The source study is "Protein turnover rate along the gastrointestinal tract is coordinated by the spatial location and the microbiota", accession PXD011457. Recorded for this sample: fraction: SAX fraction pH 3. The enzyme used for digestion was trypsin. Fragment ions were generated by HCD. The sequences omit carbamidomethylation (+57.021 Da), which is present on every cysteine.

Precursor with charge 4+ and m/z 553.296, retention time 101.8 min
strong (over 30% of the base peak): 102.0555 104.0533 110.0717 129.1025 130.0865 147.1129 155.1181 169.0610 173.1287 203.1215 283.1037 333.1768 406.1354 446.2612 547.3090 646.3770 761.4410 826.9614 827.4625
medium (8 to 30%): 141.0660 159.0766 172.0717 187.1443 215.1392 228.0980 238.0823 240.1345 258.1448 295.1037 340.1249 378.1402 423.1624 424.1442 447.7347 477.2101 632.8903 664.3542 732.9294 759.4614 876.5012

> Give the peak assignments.
y14++ at 761.4410; y3 at 333.1768; y5 at 547.3090; imm(M) at 104.0533; y15++ iso1 at 827.4625; y1-H2O at 129.1025; y1 at 147.1129; y15++ at 826.9614; b3-H2O at 283.1037; y6 at 646.3770; y4 at 446.2612; b2-H2O at 169.0610; y1-NH3 at 130.0865; a1 at 102.0555; imm(H) at 110.0717; y2-H2O at 258.1448; y7 at 759.4614; y11++ at 632.8903; b4-H2O at 340.1249; int GN at 172.0717; y16++ at 876.5012; a2 at 159.0766; y13++ at 732.9294; int TL-CO at 187.1443; int TL at 215.1392

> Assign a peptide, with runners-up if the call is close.
EGNGTVMGAEIRHVLVTLGEK
Confidence: 0.99

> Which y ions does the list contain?
y1, y3, y4, y5, y6, y7, y11, y13, y14, y15 and y16.